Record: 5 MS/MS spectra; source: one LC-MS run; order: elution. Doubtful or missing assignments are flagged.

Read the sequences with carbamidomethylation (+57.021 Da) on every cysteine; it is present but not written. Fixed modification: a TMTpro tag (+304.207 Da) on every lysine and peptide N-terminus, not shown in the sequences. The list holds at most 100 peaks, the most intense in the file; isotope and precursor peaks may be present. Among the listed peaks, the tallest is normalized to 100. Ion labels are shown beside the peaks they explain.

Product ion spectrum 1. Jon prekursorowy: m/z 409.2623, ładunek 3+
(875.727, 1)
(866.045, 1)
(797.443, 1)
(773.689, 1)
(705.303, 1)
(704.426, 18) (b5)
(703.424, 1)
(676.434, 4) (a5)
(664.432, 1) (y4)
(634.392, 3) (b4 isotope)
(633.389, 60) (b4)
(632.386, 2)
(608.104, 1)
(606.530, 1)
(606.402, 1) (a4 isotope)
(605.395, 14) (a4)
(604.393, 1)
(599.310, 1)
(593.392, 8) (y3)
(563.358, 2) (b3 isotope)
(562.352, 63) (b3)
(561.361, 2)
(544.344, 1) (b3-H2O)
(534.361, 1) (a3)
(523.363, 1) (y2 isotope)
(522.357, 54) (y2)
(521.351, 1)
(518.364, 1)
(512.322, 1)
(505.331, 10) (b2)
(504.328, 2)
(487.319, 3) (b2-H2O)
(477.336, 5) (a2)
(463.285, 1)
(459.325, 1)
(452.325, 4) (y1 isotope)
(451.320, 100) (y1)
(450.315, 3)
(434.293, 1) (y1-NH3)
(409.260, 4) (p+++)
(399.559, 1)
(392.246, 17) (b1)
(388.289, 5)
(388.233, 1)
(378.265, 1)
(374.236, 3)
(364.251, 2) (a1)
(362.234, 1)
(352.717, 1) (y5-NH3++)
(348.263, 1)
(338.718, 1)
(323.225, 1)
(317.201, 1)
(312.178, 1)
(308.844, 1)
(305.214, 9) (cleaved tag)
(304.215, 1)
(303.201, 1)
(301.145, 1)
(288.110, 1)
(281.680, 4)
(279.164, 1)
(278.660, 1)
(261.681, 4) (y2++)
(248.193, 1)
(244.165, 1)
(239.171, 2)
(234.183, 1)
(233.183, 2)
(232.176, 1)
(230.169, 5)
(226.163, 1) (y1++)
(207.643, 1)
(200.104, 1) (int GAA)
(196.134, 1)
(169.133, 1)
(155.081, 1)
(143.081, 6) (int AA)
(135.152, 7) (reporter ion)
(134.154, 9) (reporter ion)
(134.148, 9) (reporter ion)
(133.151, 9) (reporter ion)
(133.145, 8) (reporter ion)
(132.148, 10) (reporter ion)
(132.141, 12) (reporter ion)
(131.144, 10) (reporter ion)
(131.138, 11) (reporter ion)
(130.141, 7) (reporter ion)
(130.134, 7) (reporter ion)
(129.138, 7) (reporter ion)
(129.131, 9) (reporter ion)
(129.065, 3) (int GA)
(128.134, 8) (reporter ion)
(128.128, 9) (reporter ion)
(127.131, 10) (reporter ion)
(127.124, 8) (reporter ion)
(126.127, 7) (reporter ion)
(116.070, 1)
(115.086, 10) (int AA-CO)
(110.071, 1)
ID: SIGAAAK [good, 90%]

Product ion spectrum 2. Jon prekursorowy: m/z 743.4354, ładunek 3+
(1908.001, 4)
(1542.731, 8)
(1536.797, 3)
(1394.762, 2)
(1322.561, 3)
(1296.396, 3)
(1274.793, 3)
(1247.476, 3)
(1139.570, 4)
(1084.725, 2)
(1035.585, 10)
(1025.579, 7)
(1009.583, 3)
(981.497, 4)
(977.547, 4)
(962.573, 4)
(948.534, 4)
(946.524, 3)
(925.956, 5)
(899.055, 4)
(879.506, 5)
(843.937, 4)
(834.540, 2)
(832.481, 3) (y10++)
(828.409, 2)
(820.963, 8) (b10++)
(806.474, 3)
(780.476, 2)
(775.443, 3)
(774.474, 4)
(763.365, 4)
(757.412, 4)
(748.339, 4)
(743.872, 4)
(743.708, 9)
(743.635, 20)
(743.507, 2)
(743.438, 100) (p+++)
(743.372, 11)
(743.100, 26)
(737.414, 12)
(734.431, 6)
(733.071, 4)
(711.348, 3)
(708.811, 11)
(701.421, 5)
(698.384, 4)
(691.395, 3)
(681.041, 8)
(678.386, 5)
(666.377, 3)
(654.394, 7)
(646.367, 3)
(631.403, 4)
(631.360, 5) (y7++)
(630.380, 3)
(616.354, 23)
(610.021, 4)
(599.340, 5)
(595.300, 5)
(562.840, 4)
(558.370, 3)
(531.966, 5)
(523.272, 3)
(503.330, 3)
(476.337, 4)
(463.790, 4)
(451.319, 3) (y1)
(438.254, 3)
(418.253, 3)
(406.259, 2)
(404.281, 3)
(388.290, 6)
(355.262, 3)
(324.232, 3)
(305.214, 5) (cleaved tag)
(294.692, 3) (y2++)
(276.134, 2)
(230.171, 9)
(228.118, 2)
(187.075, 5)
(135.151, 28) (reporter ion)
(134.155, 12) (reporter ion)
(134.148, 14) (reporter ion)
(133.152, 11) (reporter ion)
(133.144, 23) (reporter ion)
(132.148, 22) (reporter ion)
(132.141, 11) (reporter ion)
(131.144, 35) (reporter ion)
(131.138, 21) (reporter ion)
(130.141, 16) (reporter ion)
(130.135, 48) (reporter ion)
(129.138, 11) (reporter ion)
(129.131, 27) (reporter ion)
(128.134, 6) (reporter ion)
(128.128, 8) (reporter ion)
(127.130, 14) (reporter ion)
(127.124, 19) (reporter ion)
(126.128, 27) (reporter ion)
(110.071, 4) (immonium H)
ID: LFVFRLEFFHHK [speculative, 35%]

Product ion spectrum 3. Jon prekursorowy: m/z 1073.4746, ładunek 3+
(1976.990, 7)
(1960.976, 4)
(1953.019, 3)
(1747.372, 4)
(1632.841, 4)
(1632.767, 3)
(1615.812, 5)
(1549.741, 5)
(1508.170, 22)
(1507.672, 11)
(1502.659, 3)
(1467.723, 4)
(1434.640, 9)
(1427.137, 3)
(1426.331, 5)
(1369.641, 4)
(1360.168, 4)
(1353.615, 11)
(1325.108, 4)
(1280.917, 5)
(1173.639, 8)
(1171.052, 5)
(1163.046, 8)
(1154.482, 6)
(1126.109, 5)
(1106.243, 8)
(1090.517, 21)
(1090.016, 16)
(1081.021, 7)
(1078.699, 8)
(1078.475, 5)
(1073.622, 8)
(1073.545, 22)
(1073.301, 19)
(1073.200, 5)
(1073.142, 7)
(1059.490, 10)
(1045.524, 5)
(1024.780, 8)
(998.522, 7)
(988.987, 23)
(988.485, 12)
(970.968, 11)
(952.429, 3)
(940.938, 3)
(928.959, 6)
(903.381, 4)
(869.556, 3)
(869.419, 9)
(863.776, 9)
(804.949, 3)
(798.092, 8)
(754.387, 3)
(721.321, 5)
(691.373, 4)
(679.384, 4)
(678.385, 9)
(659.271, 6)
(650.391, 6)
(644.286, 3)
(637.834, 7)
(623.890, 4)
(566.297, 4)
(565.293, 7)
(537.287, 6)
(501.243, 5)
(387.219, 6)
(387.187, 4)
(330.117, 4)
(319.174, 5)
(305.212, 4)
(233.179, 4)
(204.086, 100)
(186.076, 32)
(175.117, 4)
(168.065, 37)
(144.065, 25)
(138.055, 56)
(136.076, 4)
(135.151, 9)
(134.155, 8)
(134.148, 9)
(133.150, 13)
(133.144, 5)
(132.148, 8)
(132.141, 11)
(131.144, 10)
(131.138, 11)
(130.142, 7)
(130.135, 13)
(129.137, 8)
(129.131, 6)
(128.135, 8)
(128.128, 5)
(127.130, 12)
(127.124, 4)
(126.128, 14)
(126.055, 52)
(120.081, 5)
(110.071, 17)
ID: unknown

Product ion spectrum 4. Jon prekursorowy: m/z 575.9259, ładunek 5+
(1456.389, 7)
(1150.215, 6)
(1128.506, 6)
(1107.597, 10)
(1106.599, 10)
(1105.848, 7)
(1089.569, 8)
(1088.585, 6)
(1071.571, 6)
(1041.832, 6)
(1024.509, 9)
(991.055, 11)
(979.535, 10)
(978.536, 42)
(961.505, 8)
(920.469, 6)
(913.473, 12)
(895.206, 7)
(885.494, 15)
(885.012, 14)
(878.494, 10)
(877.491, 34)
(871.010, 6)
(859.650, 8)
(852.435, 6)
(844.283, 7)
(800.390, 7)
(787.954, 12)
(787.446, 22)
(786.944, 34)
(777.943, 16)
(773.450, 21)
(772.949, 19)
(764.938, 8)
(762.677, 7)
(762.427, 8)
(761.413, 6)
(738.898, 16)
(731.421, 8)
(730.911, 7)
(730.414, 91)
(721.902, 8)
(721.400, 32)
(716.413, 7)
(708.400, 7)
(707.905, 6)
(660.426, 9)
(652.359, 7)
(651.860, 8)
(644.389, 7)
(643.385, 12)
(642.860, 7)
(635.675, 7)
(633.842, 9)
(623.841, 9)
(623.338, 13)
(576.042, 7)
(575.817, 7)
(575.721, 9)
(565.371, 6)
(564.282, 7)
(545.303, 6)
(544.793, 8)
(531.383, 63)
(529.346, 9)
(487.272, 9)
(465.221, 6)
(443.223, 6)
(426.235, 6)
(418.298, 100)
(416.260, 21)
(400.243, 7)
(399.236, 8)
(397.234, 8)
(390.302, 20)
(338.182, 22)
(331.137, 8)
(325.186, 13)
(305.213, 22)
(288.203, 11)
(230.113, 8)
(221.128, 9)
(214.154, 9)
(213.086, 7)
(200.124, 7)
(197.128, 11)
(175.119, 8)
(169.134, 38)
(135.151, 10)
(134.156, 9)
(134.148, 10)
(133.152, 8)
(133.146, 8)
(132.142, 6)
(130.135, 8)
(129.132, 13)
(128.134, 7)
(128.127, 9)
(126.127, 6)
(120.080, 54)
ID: none found

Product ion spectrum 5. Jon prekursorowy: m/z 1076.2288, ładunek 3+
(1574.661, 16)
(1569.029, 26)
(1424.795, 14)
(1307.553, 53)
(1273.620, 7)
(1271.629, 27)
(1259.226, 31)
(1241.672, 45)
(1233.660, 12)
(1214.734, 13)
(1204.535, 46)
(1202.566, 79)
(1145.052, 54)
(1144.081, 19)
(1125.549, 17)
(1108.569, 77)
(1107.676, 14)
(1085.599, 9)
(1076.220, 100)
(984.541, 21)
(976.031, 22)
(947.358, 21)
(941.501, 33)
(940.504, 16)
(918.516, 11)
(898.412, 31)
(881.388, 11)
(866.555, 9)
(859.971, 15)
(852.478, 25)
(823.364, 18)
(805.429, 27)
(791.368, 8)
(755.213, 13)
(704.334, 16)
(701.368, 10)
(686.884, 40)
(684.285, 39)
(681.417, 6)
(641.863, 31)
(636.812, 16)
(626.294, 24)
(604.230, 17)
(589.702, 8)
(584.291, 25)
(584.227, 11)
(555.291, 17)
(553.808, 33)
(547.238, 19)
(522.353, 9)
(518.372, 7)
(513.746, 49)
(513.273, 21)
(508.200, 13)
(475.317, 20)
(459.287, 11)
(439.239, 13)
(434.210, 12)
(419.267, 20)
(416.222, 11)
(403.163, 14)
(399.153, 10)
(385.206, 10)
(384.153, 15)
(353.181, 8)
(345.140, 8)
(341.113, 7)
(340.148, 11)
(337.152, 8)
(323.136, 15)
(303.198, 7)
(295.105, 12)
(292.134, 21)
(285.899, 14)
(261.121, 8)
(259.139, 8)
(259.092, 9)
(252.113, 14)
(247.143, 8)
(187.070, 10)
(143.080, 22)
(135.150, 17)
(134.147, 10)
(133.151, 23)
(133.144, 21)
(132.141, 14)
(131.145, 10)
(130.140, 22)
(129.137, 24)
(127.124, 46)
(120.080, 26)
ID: unassigned

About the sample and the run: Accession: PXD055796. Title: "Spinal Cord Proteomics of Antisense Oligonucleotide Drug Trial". The origin of the sample is Homo sapiens. Post-mortem spinal cord tissue from C9orf72 ALS patients treated with the antisense oligonucleotide BIIB078, untreated C9orf72 ALS cases and controls was profiled by global proteomics to assess target engagement and proteome changes. Samples were TMT-multiplexed in two batches, each fractionated offline by high-pH reversed-phase chromatography. Recorded for this sample: run type: fraction series; material: spinal cord tissue; extract: high-pH reversed-phase peptide fraction; fraction: 06. Protein cleavage by trypsin. Fragmentation: HCD; instrument: Orbitrap Astral.